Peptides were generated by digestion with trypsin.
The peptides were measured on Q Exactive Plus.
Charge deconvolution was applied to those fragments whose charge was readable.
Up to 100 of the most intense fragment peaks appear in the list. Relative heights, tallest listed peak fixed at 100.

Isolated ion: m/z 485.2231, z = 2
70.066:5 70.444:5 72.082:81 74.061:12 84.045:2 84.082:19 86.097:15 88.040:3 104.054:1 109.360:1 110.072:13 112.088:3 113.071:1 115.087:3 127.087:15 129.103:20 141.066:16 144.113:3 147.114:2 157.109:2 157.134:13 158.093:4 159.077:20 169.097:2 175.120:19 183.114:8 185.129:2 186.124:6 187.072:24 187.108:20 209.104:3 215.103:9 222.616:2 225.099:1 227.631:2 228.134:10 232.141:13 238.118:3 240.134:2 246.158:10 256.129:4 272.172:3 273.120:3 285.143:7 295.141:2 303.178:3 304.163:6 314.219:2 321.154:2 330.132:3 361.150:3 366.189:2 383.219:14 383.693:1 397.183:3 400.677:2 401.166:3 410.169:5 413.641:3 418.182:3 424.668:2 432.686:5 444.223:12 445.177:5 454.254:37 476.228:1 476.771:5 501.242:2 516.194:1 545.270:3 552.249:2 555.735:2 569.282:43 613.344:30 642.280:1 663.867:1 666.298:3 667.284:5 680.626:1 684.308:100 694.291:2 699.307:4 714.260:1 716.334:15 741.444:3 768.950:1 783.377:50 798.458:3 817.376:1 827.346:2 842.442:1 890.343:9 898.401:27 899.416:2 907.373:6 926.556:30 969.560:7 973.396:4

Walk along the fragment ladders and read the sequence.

In neutral form, the 2+ precursor at m/z 485.2231 has a mass of 968.432 Da.

The y-ion series, read from the C-terminus, with a start of 19.018 (water plus a proton):
y1 175.120: +156.102 = R
y2 246.158: +71.038 = A
y3 383.219: +137.061 = H
y4 454.254: +71.035 = A
y5 569.282: +115.028 = D
y6 684.308: +115.026 = D
y7 783.377: +99.069 = V
y8 898.401: +115.024 = D
Between the last y ion and the whole peptide (MH+): 71.04 = A

The b ladder begins at 1.007 (a proton) and is read from the N-terminus:
b 187.072: +186.065 = a gap that fits W, or A + D, or E + G (order open)
b 401.166: +214.094 = a gap that fits D + V (order open)
b 516.194: +115.028 = D

The match is the peptide ADVDDAHAR. Its calculated mass is 968.431 Da.

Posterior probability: 99%
What each peak is:
y1: 175.120
y2: 246.158
y3: 383.219
y4: 454.254
y4++: 227.631
y5: 569.282
y5++: 285.143
y6: 684.308
y7: 783.377
y8: 898.401
b2: 187.072
b4: 401.166
b5: 516.194
y1-H2O: 157.109
y1-NH3: 158.093
y3-NH3: 366.189
y5-NH3: 552.249
y6-H2O: 666.298
y6-NH3: 667.284
a2: 159.077
DV-CO internal: 187.108
AH internal: 209.104
DV internal: 215.103
DVD internal: 330.132
imm. V: 72.082
imm. D: 88.040
imm. H: 110.072
imm. R-NH3: 112.088